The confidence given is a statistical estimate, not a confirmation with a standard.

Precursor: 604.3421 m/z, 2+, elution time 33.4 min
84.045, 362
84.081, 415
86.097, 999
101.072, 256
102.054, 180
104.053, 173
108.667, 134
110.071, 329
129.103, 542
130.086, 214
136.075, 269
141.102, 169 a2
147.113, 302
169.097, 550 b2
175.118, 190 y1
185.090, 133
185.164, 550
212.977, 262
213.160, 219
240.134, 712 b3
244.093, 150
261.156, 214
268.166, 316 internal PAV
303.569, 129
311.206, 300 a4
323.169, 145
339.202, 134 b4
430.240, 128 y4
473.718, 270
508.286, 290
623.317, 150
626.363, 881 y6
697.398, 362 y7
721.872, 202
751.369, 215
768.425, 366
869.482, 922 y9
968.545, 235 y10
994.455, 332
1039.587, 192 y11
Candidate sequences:
1. APAVTAAPVPTGR | 99%
Mods: none; Elemental formula: C53H90N16O16; Explained intensity: 39%; Bond coverage: 7 of 12; Source protein: COP9 signalosome complex subunit 1 (GPS1, A0AAA9S1F3); Location: 287-299; Measured neutral mass: 1206.670 Da; Stretches of unproven order: A1-P2, T5-A6, P8-V9, P10-G12

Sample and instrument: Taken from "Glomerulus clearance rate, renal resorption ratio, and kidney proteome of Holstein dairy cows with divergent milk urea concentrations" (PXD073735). Sample species: Bos taurus. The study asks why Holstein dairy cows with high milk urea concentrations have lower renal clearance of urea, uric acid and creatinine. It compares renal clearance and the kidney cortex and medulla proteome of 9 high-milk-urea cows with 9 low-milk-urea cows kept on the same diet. The sample: strain: German Holstein; material: kidney cortex and medulla; medium: total mixed ration, 15% crude protein. The peptides result from digestion with trypsin. The mass spectrometer was Q Exactive HF.